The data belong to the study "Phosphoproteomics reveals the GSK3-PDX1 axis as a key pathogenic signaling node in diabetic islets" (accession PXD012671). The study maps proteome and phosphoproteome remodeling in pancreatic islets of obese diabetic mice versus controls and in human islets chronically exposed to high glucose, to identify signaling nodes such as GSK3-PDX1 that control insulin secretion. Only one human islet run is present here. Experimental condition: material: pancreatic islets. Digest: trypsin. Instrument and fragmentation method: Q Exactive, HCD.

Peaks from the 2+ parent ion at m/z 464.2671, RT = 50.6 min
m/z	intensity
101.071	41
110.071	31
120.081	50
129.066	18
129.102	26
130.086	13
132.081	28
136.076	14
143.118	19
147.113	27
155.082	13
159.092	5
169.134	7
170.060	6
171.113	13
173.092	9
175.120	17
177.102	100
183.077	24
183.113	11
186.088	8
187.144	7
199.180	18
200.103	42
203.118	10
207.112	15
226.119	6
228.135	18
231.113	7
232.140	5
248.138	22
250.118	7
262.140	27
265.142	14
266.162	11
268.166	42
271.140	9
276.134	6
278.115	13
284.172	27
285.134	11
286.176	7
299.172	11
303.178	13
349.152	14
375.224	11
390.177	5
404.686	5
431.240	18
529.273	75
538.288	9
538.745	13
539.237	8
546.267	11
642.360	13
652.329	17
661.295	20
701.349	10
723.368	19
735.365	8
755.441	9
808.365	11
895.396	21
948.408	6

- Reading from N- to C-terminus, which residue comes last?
  Arginine [R].

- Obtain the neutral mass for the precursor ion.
  Evaluating 2 × (m/z − 1.00728) gives 926.520 Da.

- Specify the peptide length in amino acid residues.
  Length: 9 residues.

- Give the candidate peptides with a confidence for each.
  ATLLPEAGR
Probability: 99%

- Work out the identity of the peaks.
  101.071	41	unknown
110.071	31	unknown
120.081	50	unknown
129.066	18	unknown
129.102	26	unknown
130.086	13	unknown
132.081	28	unknown
136.076	14	unknown
143.118	19	unknown
147.113	27	unknown
155.082	13	b2-H2O
159.092	5	unknown
169.134	7	unknown
170.060	6	unknown
171.113	13	unknown
173.092	9	b2
175.120	17	y1
177.102	100	unknown
183.077	24	unknown
183.113	11	unknown
186.088	8	unknown
187.144	7	unknown
199.180	18	unknown
200.103	42	unknown
203.118	10	unknown
207.112	15	unknown
226.119	6	unknown
228.135	18	unknown
231.113	7	unknown
232.140	5	y2
248.138	22	unknown
250.118	7	unknown
262.140	27	unknown
265.142	14	y5++
266.162	11	unknown
268.166	42	b3-H2O
271.140	9	unknown
276.134	6	unknown
278.115	13	unknown
284.172	27	unknown
285.134	11	unknown
286.176	7	b3
299.172	11	unknown
303.178	13	y3
349.152	14	unknown
375.224	11	unknown
390.177	5	unknown
404.686	5	unknown
431.240	18	unknown
529.273	75	y5
538.288	9	unknown
538.745	13	unknown
539.237	8	unknown
546.267	11	unknown
642.360	13	y6
652.329	17	unknown
661.295	20	unknown
701.349	10	unknown
723.368	19	unknown
735.365	8	unknown
755.441	9	y7
808.365	11	unknown
895.396	21	unknown
948.408	6	unknown

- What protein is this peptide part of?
  Proline-rich protein 15 (PRR15, Q8IV56, Homo sapiens), residues 105 to 113.

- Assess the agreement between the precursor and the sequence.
  Theoretical m/z 464.2665; mass error +1.2 ppm.